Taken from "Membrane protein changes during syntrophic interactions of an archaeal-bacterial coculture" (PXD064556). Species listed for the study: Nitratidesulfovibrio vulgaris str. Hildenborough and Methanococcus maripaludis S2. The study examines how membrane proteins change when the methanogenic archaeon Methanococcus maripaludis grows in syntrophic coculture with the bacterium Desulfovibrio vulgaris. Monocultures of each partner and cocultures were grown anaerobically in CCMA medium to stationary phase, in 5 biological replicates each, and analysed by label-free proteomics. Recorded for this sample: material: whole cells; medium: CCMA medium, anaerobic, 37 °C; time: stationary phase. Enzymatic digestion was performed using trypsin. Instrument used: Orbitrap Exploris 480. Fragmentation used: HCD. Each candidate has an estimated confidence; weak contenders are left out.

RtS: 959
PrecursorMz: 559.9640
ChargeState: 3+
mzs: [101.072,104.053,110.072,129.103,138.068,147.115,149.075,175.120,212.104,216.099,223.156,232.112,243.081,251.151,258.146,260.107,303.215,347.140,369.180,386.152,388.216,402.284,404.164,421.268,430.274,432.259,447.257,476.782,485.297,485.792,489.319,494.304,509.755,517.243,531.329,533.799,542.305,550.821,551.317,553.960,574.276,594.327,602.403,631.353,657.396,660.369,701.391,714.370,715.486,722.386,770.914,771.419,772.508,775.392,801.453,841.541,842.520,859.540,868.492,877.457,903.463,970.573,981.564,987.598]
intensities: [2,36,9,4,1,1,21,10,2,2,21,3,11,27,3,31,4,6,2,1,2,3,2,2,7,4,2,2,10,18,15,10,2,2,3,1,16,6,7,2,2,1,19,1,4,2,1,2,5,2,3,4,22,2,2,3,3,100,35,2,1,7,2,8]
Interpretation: HLRPGVDGADEVGSLR
How sure: 99%
Modifications: none; Chemical formula: C70H116N24O24; Monoisotopic mass: 1676.8594 Da; Precursor error: +6.4 ppm; Species: Nitratidesulfovibrio vulgaris
Explained peaks: 110.072 imm(H) | 175.120 y1 | 223.156 a2 | 251.151 b2 | 388.216 b7²⁺ | 432.259 y4 | 509.755 b10²⁺ | 531.329 y5 | 553.960 p-H2O³⁺ | 574.276 b11²⁺ | 660.369 y6 | 714.370 y14²⁺ | 770.914 y15²⁺ | 771.419 y15²⁺ isotope | 775.392 y7